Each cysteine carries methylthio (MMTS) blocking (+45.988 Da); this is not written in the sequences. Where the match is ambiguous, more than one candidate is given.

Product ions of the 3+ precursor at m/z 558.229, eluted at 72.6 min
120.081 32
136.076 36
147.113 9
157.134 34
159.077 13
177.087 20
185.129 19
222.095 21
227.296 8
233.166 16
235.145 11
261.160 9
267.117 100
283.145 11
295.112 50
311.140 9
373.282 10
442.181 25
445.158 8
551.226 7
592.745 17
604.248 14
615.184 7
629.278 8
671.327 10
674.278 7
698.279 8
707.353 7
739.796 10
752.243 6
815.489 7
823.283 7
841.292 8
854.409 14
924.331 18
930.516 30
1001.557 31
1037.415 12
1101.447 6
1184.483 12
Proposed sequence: MYFLTAHHCGMGTAS (probable)
Monoisotopic mass: 1671.6666 Da; Explained intensity: 51%; Bond coverage: 5 of 14; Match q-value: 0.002; Protein match: Protease 1 (P15636); Peptide ends: one end was not made by the enzyme
Peak annotations: imm(F) (120.08); imm(Y) (136.08); y2-H2O (159.08); y2 (177.09); internal FL-CO (233.17); internal FL (261.16); a2 (267.12); internal YF-CO (283.15); b2 (295.11); internal YF (311.14); b3 (442.18); b10++ (604.25); b12++ (698.28); b13-H2O++ (739.80)

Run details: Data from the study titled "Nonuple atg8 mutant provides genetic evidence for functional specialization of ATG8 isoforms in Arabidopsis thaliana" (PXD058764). Taxon: Arabidopsis thaliana. Recorded for this sample: strain: Col-0; material: seedlings, 7-day-old; extract: streptavidin pull-down of biotinylated proteins, on-bead trypsin digest. Digestion enzyme: trypsin. The fragmentation method was HCD, and the measurements were made on Orbitrap Exploris 480.